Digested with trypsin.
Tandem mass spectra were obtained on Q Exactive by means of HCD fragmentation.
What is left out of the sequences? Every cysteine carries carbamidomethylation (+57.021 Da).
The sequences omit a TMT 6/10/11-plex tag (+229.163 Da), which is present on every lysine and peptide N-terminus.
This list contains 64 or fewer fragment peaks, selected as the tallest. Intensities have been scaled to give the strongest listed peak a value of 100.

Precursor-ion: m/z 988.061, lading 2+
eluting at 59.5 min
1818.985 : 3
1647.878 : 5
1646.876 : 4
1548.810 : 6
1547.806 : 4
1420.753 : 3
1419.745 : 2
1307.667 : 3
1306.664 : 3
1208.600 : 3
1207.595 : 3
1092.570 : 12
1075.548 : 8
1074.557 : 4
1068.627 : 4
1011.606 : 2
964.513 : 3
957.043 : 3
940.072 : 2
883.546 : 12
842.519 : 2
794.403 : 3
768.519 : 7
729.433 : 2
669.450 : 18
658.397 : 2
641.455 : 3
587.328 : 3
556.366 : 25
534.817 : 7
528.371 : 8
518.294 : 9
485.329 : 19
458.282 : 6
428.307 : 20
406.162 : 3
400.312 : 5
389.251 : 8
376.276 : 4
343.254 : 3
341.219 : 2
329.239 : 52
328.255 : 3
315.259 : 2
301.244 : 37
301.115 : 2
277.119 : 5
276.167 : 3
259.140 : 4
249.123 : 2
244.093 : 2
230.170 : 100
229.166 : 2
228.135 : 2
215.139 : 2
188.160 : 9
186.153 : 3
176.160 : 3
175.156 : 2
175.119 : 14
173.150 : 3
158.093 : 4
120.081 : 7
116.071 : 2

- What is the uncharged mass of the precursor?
  (m/z − 1.00728) × 2 = 1974.107 Da.

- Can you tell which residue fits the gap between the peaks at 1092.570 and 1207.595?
  The distance between the peaks is 115.025, which fits the residue mass of aspartate (D), 115.027.

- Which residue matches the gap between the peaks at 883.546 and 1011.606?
  The difference is 128.060, which corresponds to glutamine (Q), residue mass 128.059.

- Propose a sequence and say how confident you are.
  VVGALVDQGIFEELTR
Probability correct: 0.99

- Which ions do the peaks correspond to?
  120.081  immonium F
158.093  y1-NH3
175.119  y1
215.139  int(LT)
228.135  int(VGA)
230.170  intact tag
244.093  int(DQ)
249.123  int(FE-CO)
259.140  y2-NH3
276.167  y2
277.119  int(FE)
301.115  int(DQG)
301.244  a1
329.239  b1
341.219  int(VGAL)
389.251  y3
400.312  a2
406.162  int(FEE)
428.307  b2
485.329  b3
518.294  y4
528.371  a4
556.366  b4
641.455  a5
669.450  b5
768.519  b6
794.403  y6
883.546  b7
964.513  y8
1011.606  b8
1068.627  b9
1074.557  y9-H2O
1075.548  y9-NH3
1092.570  y9
1207.595  y10
1208.600  y10 M+1
1306.664  y11
1307.667  y11 M+1
1419.745  y12
1420.753  y12 M+1
1547.806  y14
1548.810  y14 M+1
1646.876  y15
1647.878  y15 M+1

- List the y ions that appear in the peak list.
  y1, y2, y3, y4, y6, y8, y9, y10, y11, y12, y14 and y15.